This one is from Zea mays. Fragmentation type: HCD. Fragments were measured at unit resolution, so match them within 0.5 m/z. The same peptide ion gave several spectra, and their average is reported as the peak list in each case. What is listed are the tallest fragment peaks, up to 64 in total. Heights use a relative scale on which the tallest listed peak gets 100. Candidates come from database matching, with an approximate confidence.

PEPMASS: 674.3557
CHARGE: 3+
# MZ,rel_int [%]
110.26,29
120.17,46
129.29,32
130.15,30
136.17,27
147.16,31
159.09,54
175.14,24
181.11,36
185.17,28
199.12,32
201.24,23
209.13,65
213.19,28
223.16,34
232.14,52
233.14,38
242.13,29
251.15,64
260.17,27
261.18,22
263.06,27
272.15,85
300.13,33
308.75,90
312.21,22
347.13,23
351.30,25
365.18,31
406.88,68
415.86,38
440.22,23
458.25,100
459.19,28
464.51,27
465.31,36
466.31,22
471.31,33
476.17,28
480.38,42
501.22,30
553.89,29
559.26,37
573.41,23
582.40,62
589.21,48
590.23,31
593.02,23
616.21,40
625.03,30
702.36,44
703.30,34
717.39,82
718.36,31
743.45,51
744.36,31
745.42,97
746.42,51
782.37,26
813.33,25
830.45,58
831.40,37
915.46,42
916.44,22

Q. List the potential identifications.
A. HLLHDLTEM[Oxidation]GIWTPTLK (very strong, 99%)

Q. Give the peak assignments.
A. 147.16 = y1 +K, 260.17 = y2 +L, 458.25 = y4 +PT, 559.26 = y5 +T, 745.42 = y6 +W, 915.46 = y8 +GI, 251.15 = b2 +HL, 501.22 = b4 +LH, 616.21 = b5 +D, 308.75 = b5^2, 365.18 = b6^2 +L, 830.45 = b7 +T, 415.86 = b7^2, 480.38 = b8^2 +E, 553.89 = b9^2 +M[Oxidation], 582.40 = b10^2 +G, 782.37 = b13^2 +IWT, 242.13 = y2-H2O, 440.22 = y4-H2O, 573.41 = b10-H2O^2, 223.16 = a2, 159.09 = imm(W), 459.19 = y4 isotope, 746.42 = y6 isotope, 831.40 = b7 isotope, 916.44 = y8 isotope

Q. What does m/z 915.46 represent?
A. The annotation at m/z 915.46 is y8, which stands for the last 8 residues (GIWTPTLK), charge 1+.

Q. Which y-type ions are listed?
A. y1, y2, y4, y5, y6 and y8.